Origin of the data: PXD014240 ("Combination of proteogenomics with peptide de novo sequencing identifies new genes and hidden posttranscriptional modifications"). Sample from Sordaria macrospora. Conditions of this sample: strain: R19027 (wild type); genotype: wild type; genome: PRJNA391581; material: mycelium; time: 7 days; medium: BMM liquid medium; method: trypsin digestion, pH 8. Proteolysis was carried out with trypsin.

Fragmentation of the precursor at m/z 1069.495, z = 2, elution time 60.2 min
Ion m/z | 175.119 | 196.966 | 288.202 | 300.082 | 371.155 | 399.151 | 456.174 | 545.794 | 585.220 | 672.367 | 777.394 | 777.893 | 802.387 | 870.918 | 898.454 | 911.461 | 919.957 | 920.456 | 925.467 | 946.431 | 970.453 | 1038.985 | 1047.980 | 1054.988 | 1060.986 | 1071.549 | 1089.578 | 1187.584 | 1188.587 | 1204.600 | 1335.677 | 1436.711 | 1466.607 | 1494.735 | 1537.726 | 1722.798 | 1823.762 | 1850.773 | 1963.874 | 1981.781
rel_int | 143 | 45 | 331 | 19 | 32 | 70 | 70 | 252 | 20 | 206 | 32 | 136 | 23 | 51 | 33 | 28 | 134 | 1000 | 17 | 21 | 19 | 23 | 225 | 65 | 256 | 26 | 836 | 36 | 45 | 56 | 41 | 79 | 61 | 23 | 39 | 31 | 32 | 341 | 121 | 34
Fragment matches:
175.119 y1
288.202 y2
672.367 y6
1089.578 y9
1204.600 y10
777.394 y13^2+
919.957 y16^2+
300.082 b3
399.151 b4
456.174 b5
585.220 b6
1466.607 b13
1850.773 b17
1963.874 b18
925.467 y8-17
1071.549 y9-18
1187.584 y10-17
1722.798 y15-17
371.155 a4
1060.986 precursor-17^2+
1188.587 y10-17 isotope
Candidates, best first:
#1 SN(-17.03)DVGETTFDFNRPTGELR (confidence 70%)
Measured neutral mass: 2136.975 Da